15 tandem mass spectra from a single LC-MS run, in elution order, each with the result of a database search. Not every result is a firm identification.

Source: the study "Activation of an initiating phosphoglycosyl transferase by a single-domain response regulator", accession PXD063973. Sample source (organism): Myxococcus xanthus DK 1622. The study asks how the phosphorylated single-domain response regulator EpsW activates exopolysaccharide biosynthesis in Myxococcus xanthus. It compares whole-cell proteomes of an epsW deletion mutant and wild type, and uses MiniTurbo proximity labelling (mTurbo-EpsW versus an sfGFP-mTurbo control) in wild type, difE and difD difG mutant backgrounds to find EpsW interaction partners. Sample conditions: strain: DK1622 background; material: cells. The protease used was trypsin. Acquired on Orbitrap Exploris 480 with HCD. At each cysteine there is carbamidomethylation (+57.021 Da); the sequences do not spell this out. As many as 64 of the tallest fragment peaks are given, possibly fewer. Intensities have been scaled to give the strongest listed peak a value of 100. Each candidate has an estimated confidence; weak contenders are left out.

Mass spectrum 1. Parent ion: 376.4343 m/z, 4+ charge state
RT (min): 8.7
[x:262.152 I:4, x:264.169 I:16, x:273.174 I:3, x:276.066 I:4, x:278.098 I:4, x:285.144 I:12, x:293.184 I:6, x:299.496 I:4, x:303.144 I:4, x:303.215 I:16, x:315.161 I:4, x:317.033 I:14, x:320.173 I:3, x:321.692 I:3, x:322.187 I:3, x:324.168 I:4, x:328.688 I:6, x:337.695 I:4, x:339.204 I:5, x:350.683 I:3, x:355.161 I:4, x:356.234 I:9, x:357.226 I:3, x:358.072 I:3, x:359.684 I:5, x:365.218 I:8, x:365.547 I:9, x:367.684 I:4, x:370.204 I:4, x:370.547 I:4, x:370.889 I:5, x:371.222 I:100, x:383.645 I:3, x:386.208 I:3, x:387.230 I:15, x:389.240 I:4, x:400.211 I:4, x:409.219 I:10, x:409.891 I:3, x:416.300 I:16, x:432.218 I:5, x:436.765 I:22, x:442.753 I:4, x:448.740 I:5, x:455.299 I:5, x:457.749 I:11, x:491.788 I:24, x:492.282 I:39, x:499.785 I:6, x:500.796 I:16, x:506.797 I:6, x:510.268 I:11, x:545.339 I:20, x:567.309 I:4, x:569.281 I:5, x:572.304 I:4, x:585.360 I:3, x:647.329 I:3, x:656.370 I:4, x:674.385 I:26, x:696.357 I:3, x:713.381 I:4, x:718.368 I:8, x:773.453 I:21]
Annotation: y2 = 322.187; y3 = 409.219; y4 = 510.268; y5 = 647.329; y5^2 = 324.168; y6 = 718.368; y6^2 = 359.684; y8^2 = 457.749; y10^3 = 386.208; y11^3 = 409.891; b2 = 276.066; y5-18^2 = 315.161; y6-18^2 = 350.683; y7-18^2 = 400.211; y8-18^2 = 448.740
Peptide: CDANKPVAHTSFR [0.90]
Calculated monoisotopic mass: 1501.7096 Da; Backbone bonds with an ion: 8 of 12; Order taken from the database: C1-D2, N4-K5, P6-V7, F12-R13
Likely also present: KQVVEELKR, 3+, precursor 376.90. Ions: y2 = 303.215; y3 = 416.300; b4 = 455.299; y4 = 545.339; y5 = 674.385; b6 = 713.381; y6 = 773.453

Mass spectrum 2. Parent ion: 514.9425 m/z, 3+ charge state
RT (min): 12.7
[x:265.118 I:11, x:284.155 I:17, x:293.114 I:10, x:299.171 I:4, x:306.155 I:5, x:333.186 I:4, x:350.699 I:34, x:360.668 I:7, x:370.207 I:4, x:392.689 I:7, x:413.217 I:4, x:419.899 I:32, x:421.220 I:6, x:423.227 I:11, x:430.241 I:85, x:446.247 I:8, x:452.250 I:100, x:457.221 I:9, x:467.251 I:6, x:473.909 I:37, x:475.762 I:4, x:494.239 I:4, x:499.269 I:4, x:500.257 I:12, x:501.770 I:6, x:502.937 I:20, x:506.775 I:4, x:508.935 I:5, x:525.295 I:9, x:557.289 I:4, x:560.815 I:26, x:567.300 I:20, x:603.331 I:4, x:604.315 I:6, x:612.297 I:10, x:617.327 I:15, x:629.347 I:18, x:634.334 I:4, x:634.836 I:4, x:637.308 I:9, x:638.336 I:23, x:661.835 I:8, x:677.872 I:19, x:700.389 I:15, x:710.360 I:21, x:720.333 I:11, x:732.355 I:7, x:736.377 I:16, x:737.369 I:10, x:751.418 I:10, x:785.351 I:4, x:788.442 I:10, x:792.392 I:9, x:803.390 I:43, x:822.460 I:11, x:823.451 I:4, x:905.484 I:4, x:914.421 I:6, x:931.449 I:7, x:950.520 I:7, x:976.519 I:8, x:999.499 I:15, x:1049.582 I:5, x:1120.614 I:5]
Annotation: y3 = 333.186; y4 = 430.241; y5 = 567.300; y5^2 = 284.155; y6 = 638.336; y7 = 751.418; y8 = 822.460; y9 = 950.520; y9^2 = 475.762; y10 = 1049.582; y10^2 = 525.295; y11 = 1120.614; y11^2 = 560.815; y12^2 = 629.347; y12^3 = 419.899; y13^2 = 677.872; y13^3 = 452.250; b5 = 494.239; b8 = 792.392; b9 = 905.484; b10 = 976.519; b11^2 = 557.289; y4-17 = 413.217; y9-17^2 = 467.251; p-18^3 = 508.935; internal AVQ = 299.171; internal PHA = 306.155; internal AVQA = 370.207; internal PHAVQA = 604.315
Peptide: STPHAVQALAHPASR [0.99]
Calculated monoisotopic mass: 1541.8063 Da; Backbone bonds with an ion: 11 of 14; Order taken from the database: S1-T2, A13-R15

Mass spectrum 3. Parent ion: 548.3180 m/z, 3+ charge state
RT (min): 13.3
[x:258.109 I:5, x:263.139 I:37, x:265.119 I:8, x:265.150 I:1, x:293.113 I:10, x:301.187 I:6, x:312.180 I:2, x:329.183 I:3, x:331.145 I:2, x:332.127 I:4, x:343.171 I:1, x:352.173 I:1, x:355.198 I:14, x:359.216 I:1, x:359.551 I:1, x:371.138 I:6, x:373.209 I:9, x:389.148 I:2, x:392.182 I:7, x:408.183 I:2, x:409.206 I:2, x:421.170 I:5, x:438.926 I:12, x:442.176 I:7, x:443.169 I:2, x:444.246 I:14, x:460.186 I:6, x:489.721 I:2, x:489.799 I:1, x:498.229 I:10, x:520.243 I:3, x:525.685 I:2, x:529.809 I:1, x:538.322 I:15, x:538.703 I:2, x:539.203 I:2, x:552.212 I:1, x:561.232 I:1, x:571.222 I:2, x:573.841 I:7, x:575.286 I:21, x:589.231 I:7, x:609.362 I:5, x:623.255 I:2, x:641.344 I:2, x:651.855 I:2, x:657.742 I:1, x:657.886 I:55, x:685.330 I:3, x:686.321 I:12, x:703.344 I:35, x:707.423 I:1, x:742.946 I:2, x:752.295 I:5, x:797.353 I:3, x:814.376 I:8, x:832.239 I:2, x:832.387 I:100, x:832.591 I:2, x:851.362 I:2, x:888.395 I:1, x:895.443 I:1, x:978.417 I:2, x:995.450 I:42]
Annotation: y8^2 = 489.799; y9^2 = 538.322; y10^2 = 573.841; y11^2 = 609.362; y12^2 = 657.886; y13^2 = 707.423; y14^2 = 742.946; b4 = 329.183; y9-17^2 = 529.809; a4 = 301.187
Peptide: ASAVPAAPPVEKPRPR [0.90]
Calculated monoisotopic mass: 1641.9315 Da; Backbone bonds with an ion: 7 of 15; Order taken from the database: A1-S2, P9-R16
Likely also present: VYEQMAEPK, 2+, precursor 547.76. Ions: b2 = 263.139; y3 = 373.209; b3 = 392.182; y4 = 444.246; b4 = 520.243; y5 = 575.286; y6 = 703.344; y7 = 832.387; b7 = 851.362; y8 = 995.450

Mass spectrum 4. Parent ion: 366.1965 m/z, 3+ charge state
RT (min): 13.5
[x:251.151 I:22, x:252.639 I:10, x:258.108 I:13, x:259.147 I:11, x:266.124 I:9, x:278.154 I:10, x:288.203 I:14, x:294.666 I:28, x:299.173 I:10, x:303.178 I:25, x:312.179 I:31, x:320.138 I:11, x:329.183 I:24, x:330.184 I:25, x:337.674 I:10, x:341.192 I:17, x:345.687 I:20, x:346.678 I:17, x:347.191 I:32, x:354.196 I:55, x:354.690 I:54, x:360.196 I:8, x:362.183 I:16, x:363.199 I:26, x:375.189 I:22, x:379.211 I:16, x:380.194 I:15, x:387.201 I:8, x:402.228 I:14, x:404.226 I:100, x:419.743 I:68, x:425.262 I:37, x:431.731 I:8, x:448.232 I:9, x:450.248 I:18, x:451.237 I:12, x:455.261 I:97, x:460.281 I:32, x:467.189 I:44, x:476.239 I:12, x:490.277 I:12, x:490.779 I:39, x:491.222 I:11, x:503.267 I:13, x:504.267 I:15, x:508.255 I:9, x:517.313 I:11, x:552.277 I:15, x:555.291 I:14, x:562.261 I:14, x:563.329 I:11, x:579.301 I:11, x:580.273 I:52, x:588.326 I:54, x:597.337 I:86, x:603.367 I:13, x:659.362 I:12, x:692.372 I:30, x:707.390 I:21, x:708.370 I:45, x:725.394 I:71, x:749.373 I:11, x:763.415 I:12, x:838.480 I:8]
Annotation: y3 = 303.178; y4 = 404.226; y5 = 517.313; b4 = 467.189; b5 = 580.273; y4-17 = 387.201; b3-18 = 320.138; b5-18 = 562.261; a5 = 552.277; p-18^3 = 360.196
Peptide: HAEELITAGR [0.90]
Calculated monoisotopic mass: 1095.5673 Da; Backbone bonds with an ion: 4 of 9; Order taken from the database: H1-E4, A8-R10

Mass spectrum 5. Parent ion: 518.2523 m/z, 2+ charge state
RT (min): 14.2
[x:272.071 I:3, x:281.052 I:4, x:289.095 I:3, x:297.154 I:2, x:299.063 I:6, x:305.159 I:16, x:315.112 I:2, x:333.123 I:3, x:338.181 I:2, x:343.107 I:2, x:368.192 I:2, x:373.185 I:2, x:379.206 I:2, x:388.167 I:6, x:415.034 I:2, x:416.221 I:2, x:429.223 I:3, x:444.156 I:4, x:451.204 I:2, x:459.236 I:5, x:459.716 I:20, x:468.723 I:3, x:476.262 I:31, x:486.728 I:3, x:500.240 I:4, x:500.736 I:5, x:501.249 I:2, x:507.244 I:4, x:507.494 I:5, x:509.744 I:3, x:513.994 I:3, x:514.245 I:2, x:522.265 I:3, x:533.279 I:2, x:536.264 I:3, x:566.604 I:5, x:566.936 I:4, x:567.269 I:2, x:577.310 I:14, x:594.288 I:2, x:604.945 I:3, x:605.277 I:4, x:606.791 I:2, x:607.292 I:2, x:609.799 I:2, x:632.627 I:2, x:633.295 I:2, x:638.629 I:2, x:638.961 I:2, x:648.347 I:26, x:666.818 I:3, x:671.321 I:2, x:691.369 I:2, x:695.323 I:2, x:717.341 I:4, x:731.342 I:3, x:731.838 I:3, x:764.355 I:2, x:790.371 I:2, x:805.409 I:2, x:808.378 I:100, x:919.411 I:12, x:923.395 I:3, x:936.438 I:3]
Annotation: y3 = 379.206; y4 = 476.262; y5 = 577.310; y6 = 648.347; y7 = 808.378; y8 = 936.438; y8^2 = 468.723; b3 = 388.167; y2-17 = 305.159; y4-17 = 459.236; y7-18 = 790.371; y8-17 = 919.411; y8-18^2 = 459.716; p-17^2 = 509.744; internal QC = 289.095; internal CAT-18 = 315.112; internal CAT = 333.123
Peptide: VQCATPGFR [0.90]
Calculated monoisotopic mass: 1034.4967 Da; Backbone bonds with an ion: 6 of 8; Order taken from the database: G7-R9

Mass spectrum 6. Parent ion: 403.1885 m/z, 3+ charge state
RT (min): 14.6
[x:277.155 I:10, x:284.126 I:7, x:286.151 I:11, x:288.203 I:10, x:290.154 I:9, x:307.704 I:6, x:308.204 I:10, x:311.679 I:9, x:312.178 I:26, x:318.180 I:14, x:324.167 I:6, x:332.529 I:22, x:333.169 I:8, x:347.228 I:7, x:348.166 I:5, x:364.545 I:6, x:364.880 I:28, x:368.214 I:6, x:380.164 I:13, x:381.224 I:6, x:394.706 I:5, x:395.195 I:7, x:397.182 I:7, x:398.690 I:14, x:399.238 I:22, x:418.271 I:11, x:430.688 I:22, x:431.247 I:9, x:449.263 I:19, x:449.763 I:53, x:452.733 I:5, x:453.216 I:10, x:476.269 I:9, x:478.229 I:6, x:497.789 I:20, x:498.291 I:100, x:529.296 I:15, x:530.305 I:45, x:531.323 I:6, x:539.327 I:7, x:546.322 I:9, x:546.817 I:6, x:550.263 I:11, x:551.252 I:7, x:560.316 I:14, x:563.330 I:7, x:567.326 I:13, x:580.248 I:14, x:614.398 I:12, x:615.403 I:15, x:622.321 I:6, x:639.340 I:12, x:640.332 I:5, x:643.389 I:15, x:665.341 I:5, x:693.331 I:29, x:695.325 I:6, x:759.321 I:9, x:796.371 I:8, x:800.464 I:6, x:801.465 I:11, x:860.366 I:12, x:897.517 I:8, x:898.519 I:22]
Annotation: y2 = 312.178; y7 = 759.321; y7^2 = 380.164; y8 = 860.366; y8^2 = 430.688; y7-64 = 695.325; y7-64^2 = 348.166; y8-64 = 796.371; y8-64^2 = 398.690; y9-18^2 = 478.229; p-18^3 = 397.182
Peptide: FSITGGM(ox)ADHR [0.90]
Calculated monoisotopic mass: 1206.5452 Da; Backbone bonds with an ion: 3 of 10; Order taken from the database: F1-I3, G5-D9, H10-R11

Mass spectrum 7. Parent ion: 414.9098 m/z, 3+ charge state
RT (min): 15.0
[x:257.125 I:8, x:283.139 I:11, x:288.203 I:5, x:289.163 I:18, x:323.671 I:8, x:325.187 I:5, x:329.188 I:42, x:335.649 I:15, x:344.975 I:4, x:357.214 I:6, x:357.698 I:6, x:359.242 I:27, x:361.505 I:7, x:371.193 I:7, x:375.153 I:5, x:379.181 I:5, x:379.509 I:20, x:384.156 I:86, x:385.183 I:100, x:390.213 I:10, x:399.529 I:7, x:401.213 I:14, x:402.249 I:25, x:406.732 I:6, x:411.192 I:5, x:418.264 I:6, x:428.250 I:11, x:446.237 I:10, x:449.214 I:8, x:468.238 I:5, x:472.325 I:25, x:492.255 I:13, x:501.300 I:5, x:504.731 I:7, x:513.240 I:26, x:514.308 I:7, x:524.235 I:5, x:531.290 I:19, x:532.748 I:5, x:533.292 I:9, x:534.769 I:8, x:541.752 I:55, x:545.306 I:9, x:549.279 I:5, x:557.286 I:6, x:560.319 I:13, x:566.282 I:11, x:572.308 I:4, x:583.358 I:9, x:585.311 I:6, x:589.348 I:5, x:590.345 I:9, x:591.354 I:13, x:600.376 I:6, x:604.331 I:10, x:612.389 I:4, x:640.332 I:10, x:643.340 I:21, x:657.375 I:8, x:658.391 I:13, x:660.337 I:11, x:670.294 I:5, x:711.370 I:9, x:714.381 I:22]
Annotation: y3 = 359.242; y4 = 472.325; y5 = 600.376; y9^2 = 514.308; b5 = 572.308; b6 = 643.340; y5-17 = 583.358
Peptide: SQKVEAQLIAR [0.90]
Calculated monoisotopic mass: 1241.7092 Da; Backbone bonds with an ion: 5 of 10; Order taken from the database: S1-Q2, K3-E5, I9-R11

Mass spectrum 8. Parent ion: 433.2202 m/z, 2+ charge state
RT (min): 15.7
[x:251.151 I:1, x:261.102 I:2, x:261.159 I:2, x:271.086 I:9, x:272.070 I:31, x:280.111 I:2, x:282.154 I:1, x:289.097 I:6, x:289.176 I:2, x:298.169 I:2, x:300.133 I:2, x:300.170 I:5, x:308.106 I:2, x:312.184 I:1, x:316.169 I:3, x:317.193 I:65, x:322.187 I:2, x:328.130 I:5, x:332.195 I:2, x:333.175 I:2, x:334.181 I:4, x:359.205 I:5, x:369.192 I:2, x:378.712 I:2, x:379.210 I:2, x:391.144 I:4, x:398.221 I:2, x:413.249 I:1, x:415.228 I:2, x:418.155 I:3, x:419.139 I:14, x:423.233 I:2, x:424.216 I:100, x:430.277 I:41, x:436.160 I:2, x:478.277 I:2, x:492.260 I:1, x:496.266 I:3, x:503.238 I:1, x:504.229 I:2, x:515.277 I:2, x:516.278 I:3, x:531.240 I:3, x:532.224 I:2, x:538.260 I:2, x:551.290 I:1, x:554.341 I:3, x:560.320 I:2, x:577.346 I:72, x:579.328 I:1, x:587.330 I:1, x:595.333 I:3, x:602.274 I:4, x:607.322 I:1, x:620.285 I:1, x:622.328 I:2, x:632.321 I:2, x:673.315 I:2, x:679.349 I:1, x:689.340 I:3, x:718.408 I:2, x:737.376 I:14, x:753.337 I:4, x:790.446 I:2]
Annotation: y3 = 317.193; y4 = 430.277; y5 = 577.346; y5^2 = 289.176; y6 = 737.376; y6^2 = 369.192; b2 = 289.097; b5 = 620.285; y3-17 = 300.170; y4-17 = 413.249; y5-17 = 560.320; b2-18 = 271.086; b2-17 = 272.070; b3-18 = 418.155; b3-17 = 419.139; b4-18 = 531.240; b4-17 = 532.224; b5-18 = 602.274; b6-18 = 673.315; a2 = 261.102; p-18^2 = 424.216; internal FI = 261.159; internal CF-28 = 280.111; internal CF = 308.106; internal FIA = 332.195
Peptide: QCFIAAR [0.99]
Calculated monoisotopic mass: 864.4276 Da; Backbone bonds with an ion: 5 of 6; Order taken from the database: A6-R7

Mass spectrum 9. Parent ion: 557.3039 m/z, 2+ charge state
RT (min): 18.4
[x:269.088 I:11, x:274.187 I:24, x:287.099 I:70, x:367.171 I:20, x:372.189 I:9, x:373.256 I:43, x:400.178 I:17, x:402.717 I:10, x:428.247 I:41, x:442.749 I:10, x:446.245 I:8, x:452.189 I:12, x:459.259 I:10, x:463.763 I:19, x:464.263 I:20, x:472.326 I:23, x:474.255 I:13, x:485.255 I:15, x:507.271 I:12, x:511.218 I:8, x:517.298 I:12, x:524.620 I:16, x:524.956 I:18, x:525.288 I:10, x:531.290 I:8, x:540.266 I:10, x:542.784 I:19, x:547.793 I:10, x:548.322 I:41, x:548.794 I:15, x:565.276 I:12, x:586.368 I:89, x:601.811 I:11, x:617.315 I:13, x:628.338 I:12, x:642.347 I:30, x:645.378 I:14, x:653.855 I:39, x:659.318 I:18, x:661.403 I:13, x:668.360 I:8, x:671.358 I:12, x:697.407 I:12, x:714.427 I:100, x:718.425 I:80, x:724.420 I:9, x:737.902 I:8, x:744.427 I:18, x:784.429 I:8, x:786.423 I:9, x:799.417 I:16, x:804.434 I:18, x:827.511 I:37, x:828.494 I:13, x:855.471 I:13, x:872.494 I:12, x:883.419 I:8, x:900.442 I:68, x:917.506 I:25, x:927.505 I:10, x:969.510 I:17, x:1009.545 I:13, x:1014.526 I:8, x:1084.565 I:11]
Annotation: y2 = 274.187; y3 = 373.256; y4 = 472.326; y5 = 586.368; y6 = 714.427; y7 = 827.511; b3 = 287.099; y6-17 = 697.407; b3-18 = 269.088; b5-17 = 511.218; p-17^2 = 548.794
Peptide: DGNLQNVVVR [0.99]
Calculated monoisotopic mass: 1112.5938 Da; Backbone bonds with an ion: 6 of 9; Order taken from the database: D1-N3, V9-R10

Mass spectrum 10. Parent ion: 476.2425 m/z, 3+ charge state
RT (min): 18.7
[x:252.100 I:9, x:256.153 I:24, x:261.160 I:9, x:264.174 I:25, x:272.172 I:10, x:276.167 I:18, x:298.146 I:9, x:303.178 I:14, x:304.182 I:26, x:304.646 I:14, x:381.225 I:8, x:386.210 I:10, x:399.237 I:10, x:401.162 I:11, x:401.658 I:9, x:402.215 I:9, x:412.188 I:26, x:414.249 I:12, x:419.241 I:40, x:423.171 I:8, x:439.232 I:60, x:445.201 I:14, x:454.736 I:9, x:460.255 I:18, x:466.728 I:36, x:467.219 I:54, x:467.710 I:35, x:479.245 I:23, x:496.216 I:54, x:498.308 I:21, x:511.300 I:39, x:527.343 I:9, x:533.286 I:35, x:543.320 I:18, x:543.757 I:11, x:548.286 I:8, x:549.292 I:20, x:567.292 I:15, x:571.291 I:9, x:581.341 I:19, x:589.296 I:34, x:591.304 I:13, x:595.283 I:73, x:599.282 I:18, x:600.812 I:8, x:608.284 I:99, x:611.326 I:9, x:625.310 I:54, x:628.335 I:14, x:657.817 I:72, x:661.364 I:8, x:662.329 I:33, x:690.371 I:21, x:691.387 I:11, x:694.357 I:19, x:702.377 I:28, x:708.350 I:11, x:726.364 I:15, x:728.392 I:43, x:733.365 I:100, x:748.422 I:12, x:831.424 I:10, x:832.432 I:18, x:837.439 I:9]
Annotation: y3 = 419.241; y4 = 533.286; y5 = 662.329; y6 = 733.365; y7 = 832.432; b4 = 496.216; b5 = 595.283; b5^2 = 298.146; b6 = 694.357; y3-17 = 402.215; a5 = 567.292
Peptide: HTEQVVAENPFR [0.99]
Calculated monoisotopic mass: 1425.7001 Da; Backbone bonds with an ion: 6 of 11; Order taken from the database: H1-Q4, P10-R12

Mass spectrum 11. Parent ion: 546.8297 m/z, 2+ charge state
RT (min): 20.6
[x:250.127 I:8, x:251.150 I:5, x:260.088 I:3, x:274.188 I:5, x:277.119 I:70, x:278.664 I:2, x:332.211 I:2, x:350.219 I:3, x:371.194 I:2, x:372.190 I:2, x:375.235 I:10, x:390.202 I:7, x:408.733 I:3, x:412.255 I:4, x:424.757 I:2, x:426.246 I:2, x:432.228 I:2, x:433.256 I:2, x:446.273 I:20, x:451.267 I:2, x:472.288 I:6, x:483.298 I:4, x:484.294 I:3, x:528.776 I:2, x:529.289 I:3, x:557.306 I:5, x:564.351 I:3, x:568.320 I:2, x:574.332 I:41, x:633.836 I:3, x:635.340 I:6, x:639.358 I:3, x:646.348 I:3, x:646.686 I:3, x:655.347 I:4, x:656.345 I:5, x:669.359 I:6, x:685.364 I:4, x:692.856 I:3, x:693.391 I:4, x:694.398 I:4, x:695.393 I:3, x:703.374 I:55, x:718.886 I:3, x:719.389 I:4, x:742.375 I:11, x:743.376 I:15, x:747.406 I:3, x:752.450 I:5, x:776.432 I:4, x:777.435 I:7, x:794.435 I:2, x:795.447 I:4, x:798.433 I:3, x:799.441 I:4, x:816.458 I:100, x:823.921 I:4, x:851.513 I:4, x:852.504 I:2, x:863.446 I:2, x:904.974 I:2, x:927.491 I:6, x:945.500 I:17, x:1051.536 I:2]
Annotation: y4 = 426.246; y6 = 568.320; y7 = 639.358; y8 = 752.450; y9 = 851.513
Peptide: IQVLAAAPPGR [0.90]
Calculated monoisotopic mass: 1091.6451 Da; Backbone bonds with an ion: 5 of 10; Order taken from the database: I1-Q2, P8-R11
Likely also present: HLVTLETVSGDAPAPK, 3+, precursor 545.63. Ions: b2 = 251.150; b3 = 350.219; y4 = 412.255; b4 = 451.267; b5 = 564.351; b6 = 693.391; y8 = 742.375

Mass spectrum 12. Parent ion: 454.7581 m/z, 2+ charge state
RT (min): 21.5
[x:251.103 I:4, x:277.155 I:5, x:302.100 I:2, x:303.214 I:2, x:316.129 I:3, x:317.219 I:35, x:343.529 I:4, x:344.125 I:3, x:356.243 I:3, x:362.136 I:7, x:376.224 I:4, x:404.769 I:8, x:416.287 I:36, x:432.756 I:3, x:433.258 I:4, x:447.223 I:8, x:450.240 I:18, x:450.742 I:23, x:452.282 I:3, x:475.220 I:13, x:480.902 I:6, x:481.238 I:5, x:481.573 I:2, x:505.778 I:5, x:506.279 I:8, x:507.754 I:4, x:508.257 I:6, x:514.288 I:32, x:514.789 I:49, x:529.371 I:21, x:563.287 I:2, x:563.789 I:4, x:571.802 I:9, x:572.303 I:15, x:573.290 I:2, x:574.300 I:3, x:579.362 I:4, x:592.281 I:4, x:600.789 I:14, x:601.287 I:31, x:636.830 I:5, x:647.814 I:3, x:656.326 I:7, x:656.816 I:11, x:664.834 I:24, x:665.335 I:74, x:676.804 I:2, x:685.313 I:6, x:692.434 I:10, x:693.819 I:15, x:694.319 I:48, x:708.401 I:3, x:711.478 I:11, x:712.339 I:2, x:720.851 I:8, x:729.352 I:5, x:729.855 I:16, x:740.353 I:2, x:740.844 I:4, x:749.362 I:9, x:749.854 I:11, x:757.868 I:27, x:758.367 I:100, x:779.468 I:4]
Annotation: y3 = 317.219; y4 = 416.287; y5 = 529.371; y6 = 692.434; y7 = 779.468; b3-18 = 362.136; b4-18 = 475.220
Peptide: ESYLVIGK [0.99]
Calculated monoisotopic mass: 907.5015 Da; Backbone bonds with an ion: 5 of 7; Order taken from the database: I6-K8

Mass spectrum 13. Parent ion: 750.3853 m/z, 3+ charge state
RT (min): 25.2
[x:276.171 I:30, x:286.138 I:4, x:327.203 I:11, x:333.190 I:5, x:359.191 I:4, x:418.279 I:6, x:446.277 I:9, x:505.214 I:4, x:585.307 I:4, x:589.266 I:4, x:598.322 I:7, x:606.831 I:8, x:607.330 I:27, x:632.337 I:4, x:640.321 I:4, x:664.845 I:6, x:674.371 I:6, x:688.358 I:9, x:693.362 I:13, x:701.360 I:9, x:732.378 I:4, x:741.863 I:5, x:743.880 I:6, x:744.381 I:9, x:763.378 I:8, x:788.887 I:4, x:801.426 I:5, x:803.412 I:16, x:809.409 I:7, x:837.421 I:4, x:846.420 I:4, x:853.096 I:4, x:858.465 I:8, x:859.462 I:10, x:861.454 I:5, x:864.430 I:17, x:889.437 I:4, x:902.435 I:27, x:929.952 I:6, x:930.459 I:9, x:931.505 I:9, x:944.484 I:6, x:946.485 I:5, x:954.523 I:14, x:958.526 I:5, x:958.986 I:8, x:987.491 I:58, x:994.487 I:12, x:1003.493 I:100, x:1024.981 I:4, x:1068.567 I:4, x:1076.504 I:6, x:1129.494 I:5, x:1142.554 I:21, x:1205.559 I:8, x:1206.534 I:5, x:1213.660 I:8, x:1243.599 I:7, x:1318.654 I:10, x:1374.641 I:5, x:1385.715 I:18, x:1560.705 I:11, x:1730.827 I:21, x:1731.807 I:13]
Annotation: y3 = 359.191; y6 = 674.371; y7 = 803.412; y8 = 931.505; y12 = 1385.715; y12^2 = 693.362; y13^2 = 743.880; y14^2 = 809.409; y16^2 = 902.435; y17^2 = 958.986; y18^2 = 987.491; y19^3 = 701.360; b2 = 276.171; b3 = 333.190; b4 = 446.277; b6 = 632.337; b7 = 763.378; b8 = 864.430; b10 = 1076.504; b11 = 1205.559; b12 = 1318.654; b16^2 = 889.437; b18^2 = 1003.493; b8-18 = 846.420; b18-18^2 = 994.487; a4 = 418.279; p-18^3 = 744.381
Peptide: FKGLGEMTPDELKETTLDPK [0.99]
Calculated monoisotopic mass: 2248.1297 Da; Backbone bonds with an ion: 15 of 19; Order taken from the database: G5-E6, P9-D10, P19-K20

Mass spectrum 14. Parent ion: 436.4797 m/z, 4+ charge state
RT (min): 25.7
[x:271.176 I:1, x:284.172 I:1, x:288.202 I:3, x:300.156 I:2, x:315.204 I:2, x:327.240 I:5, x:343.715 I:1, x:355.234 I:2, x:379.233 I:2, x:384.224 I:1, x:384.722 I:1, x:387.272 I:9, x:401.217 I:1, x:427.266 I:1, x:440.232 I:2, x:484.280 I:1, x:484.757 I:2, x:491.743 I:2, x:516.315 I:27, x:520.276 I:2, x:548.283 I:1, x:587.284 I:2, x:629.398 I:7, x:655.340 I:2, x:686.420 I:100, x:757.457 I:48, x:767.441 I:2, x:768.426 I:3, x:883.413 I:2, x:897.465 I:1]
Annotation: y2 = 284.172; y5 = 655.340; y6 = 768.426; y7 = 897.465; y8^2 = 484.757; y9^2 = 520.276; y7-18^2 = 440.232; b5-18 = 587.284
Peptide: EKFEAVAAEIEELHK [0.90]
Calculated monoisotopic mass: 1741.8887 Da; Backbone bonds with an ion: 6 of 14; Order taken from the database: E1-V6, E11-L13, H14-K15

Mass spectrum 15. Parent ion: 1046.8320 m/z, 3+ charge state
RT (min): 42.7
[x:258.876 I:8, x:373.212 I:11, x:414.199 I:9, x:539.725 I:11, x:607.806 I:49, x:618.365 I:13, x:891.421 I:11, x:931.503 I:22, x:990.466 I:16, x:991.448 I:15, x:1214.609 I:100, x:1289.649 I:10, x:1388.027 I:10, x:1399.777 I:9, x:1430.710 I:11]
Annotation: y6 = 618.365; y10 = 931.503; y13 = 1214.609; y13^2 = 607.806; y15 = 1430.710; b4 = 414.199; b8 = 891.421; b9 = 990.466
Peptide: NIADMFQAVVEAYQQSEPADGNAATSAALR [0.60]